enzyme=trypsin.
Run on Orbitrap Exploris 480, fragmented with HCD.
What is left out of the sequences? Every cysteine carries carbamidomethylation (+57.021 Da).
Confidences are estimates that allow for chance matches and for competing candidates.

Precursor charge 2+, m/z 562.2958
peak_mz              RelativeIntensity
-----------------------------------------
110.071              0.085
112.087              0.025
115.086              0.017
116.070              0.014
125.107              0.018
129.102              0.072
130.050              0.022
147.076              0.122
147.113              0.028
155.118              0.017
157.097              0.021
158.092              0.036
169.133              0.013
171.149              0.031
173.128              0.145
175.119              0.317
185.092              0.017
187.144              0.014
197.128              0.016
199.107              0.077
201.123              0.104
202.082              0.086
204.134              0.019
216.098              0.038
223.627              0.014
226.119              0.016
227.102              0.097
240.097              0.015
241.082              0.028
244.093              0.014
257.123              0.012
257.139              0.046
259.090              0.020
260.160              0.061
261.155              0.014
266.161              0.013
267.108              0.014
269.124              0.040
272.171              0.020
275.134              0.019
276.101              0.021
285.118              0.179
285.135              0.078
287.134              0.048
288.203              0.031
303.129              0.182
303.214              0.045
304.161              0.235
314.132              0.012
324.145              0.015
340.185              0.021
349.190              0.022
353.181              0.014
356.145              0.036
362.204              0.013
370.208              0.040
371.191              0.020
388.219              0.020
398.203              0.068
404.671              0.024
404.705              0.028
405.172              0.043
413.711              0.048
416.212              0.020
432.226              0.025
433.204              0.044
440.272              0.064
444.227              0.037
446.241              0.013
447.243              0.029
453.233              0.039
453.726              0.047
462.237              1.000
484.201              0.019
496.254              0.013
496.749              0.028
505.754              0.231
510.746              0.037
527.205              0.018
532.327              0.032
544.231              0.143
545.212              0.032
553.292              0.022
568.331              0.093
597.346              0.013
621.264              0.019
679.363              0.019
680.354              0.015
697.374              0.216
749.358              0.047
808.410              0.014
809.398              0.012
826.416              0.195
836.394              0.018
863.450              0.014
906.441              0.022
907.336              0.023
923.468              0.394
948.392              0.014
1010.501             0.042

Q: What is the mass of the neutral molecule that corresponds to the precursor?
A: Take the m/z, subtract 1.00728, multiply what remains by 2, and you get 1122.577 Da.

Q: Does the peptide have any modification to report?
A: No modifications to list.

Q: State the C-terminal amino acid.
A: It is arginine (R).

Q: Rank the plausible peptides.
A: LSPEEQHKR (very strong)

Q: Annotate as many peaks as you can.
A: 175.119 y1, 303.214 y2, 440.272 y3, 568.331 y4, 697.374 y5, 349.190 y5^2, 826.416 y6, 413.711 y6^2, 923.468 y7, 462.237 y7^2, 1010.501 y8, 505.754 y8^2, 201.123 b2, 158.092 y1-NH3, 679.363 y5-H2O, 340.185 y5-H2O^2, 808.410 y6-H2O, 404.705 y6-H2O^2, 906.441 y7-NH3, 453.233 y7-H2O^2, 453.726 y7-NH3^2, 496.749 y8-H2O^2, 173.128 a2, 553.292 precursor-H2O^2, 157.097 internal SP-CO, 185.092 internal SP, 199.107 internal PE-CO, 227.102 internal PE, 241.082 internal EE-H2O, 259.090 internal EE, 266.161 internal HK, 314.132 internal SPE, 356.145 internal PEE, 484.201 internal PEEQ, 621.264 internal PEEQH, 749.358 internal PEEQHK, 110.071 immonium H, 112.087 immonium R-NH3

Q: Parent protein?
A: Reticulocalbin-2 (RCN2, Q0VCQ9), residues 57 to 65.

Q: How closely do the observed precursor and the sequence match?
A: Against the calculated m/z of 562.2964, the error is -1.0 ppm.